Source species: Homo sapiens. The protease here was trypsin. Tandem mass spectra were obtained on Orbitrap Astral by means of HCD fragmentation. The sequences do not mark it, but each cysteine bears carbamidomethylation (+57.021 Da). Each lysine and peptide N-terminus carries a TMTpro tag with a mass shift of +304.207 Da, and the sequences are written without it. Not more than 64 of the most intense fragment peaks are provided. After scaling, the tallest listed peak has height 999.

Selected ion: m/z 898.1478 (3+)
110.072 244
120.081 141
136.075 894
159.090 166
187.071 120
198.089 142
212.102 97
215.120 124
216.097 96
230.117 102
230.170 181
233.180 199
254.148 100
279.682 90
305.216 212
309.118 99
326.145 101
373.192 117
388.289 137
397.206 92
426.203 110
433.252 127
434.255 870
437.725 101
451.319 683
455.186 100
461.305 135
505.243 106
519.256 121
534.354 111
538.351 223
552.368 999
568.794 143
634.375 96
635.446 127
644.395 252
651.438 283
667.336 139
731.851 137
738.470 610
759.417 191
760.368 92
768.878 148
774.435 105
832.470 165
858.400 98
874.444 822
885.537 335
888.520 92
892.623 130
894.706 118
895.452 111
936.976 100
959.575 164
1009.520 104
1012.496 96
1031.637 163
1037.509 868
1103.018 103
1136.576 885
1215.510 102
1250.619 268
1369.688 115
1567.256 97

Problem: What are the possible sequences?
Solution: EPLDDYVNTQGASLFSVTK (99%)

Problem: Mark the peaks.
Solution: {"y1": 451.319, "y2": 552.368, "y3": 651.438, "y4": 738.470, "y5": 885.537, "b1": 434.255, "b3": 644.395, "b4": 759.417, "b5": 874.444, "b6": 1037.509, "b7": 1136.576, "b8": 1250.619, "y2-H2O": 534.354, "a6": 1009.520, "internal NT-H2O": 198.089, "internal NT": 216.097, "F immonium": 120.081, "Y immonium": 136.075, "cleaved tag": 305.216}

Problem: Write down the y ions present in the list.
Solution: y1, y2, y3, y4 and y5.